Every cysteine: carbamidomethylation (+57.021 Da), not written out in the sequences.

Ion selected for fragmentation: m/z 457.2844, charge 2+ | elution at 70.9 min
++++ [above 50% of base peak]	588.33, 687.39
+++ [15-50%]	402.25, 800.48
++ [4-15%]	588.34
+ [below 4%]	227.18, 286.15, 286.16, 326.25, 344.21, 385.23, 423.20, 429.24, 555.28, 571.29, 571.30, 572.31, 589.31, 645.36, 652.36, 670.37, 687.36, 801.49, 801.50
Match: LLVWVGAR, probability 80%
Precursor neutral mass: 912.554 Da
Annotation: 227.18 [b2], 286.15 [y3-NH3], 286.16 [int(VW)], 326.25 [b3], 344.21 [y6²⁺], 402.25 [y4], 571.30 [y5-NH3], 588.33 [y5], 670.37 [y6-NH3], 687.39 [y6], 800.48 [y7]

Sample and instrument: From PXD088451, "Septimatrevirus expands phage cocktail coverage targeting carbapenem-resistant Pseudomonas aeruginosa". Proteins were cut into peptides with trypsin. Instrument | timsTOF HT.